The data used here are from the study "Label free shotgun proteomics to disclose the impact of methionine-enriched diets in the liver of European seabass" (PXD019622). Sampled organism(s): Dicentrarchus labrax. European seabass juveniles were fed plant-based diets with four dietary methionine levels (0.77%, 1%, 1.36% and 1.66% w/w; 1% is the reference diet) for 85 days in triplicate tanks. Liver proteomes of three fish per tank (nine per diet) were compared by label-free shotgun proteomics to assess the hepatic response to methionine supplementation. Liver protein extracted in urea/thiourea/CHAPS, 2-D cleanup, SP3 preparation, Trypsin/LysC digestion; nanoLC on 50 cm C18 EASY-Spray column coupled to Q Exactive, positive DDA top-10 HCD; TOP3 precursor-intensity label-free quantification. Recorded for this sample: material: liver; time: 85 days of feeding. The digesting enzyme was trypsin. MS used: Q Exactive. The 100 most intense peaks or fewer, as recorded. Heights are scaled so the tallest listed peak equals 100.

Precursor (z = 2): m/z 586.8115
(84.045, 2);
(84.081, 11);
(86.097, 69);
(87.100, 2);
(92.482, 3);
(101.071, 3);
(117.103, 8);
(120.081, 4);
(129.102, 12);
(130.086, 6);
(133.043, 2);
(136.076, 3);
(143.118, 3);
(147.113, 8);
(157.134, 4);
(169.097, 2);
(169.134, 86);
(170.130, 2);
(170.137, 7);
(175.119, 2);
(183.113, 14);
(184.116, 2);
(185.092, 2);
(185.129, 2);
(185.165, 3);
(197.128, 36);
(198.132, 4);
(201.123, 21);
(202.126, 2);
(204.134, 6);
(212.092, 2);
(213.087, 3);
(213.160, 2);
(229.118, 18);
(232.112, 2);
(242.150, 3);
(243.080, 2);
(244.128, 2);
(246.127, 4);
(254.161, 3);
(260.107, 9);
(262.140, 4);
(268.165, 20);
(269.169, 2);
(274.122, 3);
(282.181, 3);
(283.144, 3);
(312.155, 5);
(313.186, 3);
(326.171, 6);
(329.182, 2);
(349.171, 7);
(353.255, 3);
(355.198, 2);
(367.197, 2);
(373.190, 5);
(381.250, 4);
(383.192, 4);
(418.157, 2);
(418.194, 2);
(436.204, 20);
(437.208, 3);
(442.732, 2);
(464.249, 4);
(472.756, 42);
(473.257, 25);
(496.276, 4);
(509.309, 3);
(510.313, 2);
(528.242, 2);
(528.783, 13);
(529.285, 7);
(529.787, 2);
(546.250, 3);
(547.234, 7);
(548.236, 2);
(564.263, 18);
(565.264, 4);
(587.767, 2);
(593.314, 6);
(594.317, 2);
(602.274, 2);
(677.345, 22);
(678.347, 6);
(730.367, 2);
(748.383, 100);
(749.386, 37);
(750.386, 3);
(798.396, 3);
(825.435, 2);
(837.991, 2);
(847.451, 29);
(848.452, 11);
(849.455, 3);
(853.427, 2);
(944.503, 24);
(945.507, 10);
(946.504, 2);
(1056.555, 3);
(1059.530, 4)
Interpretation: IDPVALQSSDK
ID confidence: very high, 99%
Chemical formula: C50H85N13O19; Theoretical neutral mass: 1171.6085 Da; Error: -0.0 ppm; Matched intensity: 84%; Bonds covered: 10 of 10; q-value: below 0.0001; Species: Dicentrarchus labrax; Precursor neutral mass: 1171.608 Da; Residues the ladder does not order: none
Fragment matches: 84.045 imm Q-17, 84.081 imm K-17, 86.097 imm L/I, 87.100 imm L/I iso1, 101.071 imm Q, 129.102 y1-18, 130.086 y1-17, 147.113 y1, 157.134 int AL-28, 169.134 int PV-28, 170.137 int PV-28 iso1, 185.092 int DP-28, 185.129 int AL, 197.128 int PV, 198.132 int PV iso1, 201.123 a2, 202.126 a2 iso1, 213.087 int DP, 229.118 b2, 242.150 int LQ, 244.128 y2-18, 262.140 y2, 268.165 int PVA, 269.169 int PVA iso1, 274.122 y5-17^2+, 312.155 int DPV, 313.186 int ALQ, 326.171 b3, 329.182 int LQS, 349.171 y3, 381.250 int PVAL, 383.192 int DPVA, 418.157 int QSSD, 418.194 y4-18, 436.204 y4, 437.208 y4 iso1, 472.756 y9^2+, 473.257 y9^2+ iso1, 496.276 b5, 509.309 int PVALQ, 510.313 int PVALQ iso1, 546.250 y5-18, 547.234 y5-17, 548.236 y5-17 iso1, 564.263 y5, 565.264 y5 iso1, 677.345 y6, 678.347 y6 iso1, 730.367 y7-18, 748.383 y7, 749.386 y7 iso1, 750.386 y7 iso2, 847.451 y8, 848.452 y8 iso1, 849.455 y8 iso2, 944.503 y9, 945.507 y9 iso1, 946.504 y9 iso2, 1059.530 y10
Further peaks fit a co-eluting peptide: VC[Carbamidomethyl]LVNDPRPQNPYGK, 3+, precursor 586.30. Ions: 204.134 y2, 260.107 b2, 367.197 y3, 373.190 b3, 464.249 y4, 1056.555 y9